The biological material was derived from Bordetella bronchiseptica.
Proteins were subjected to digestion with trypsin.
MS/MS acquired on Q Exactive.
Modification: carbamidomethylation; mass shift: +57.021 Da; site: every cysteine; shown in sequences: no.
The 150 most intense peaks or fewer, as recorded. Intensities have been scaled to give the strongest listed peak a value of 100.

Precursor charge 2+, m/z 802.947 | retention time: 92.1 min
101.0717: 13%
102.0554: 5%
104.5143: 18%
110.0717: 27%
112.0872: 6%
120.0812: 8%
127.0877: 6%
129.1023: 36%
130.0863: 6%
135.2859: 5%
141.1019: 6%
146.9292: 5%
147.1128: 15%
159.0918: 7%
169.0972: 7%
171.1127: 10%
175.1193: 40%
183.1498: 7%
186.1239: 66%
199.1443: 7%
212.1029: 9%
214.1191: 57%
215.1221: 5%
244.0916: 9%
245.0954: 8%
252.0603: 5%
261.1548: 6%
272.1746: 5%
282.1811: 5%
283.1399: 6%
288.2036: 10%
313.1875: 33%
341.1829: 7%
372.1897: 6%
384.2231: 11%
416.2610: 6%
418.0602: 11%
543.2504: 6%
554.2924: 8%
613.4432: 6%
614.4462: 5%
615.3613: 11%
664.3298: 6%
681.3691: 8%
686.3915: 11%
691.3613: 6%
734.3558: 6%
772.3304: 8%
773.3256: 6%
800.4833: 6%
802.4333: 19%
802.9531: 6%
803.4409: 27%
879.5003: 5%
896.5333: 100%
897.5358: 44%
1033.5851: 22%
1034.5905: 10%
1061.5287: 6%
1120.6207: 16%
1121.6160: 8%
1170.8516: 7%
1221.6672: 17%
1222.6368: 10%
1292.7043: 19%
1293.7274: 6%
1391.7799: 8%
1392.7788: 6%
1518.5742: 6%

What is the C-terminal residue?
R, that is, arginine.

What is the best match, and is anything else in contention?
NVVATSHPLAAQAGLR
ID confidence: secure, 99%

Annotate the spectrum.
101.0717 imm Q, 110.0717 imm H, 112.0872 imm R-NH3, 171.1127 int(VA), 175.1193 y1+, 186.1239 a2+, 199.1443 int(VV), 214.1191 b2+, 215.1221 b2+ isotope, 282.1811 int(PLA), 288.2036 y2+, 313.1875 b3+, 384.2231 b4+, 416.2610 y4+, 554.2924 b6-H2O+, 615.3613 y6+, 686.3915 y7+, 691.3613 b7-H2O+, 879.5003 y9-NH3+, 896.5333 y9+, 897.5358 y9+ isotope, 1033.5851 y10+, 1034.5905 y10+ isotope, 1120.6207 y11+, 1121.6160 y11+ isotope, 1221.6672 y12+, 1292.7043 y13+, 1391.7799 y14+, 1392.7788 y14+ isotope

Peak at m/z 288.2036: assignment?
Peak m/z 288.2036 -> y2+: the last 2 residues (LR), charge 1+.